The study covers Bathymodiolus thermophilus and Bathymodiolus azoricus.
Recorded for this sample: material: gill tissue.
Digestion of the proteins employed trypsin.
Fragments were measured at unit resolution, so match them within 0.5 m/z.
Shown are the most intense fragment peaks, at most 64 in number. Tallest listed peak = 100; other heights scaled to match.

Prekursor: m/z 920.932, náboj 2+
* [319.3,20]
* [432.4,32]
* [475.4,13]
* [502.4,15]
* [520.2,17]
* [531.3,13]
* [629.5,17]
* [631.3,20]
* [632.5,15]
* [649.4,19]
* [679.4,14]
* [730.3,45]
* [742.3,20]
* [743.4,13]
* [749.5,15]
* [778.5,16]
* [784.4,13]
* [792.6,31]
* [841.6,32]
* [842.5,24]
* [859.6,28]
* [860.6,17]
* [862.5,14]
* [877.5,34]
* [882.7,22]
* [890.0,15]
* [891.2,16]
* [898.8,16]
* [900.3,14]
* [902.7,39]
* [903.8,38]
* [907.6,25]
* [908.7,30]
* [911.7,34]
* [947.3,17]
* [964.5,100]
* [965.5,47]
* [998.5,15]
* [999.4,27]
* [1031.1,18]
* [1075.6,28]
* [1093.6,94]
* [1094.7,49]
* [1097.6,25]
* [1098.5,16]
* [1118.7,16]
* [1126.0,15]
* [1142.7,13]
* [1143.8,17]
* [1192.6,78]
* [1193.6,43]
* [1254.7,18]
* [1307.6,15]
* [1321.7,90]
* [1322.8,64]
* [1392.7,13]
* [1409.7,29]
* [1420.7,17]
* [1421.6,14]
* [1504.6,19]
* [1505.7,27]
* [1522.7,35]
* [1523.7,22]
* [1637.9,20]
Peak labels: 319.3 [y3], 432.4 [y4], 531.3 [y5], 792.6 [y7], 907.6 [y8], 964.5 [y9], 1093.6 [y10], 1192.6 [y11], 1321.7 [y12], 1420.7 [y13], 520.2 [b5], 649.4 [b6], 877.5 [b8], 1409.7 [b13], 1522.7 [b14], 1637.9 [b15], 1075.6 [y10-H2O], 502.4 [b5-H2O], 631.3 [b6-H2O], 730.3 [b7-H2O], 1392.7 [b13-NH3], 1505.7 [b14-NH3], 911.7 [precursor-H2O^2], 965.5 [y9 M+1], 1094.7 [y10 M+1], 1193.6 [y11 M+1], 1322.8 [y12 M+1], 1421.6 [y13 M+1], 1523.7 [b14 M+1]
Peptide matches:
- FDGTVEVEGDNFVIDGK (almost certain, 99%)
PTMs: none; Elemental formula: C81H121N19O30; Backbone bonds with an ion: 11 of 16; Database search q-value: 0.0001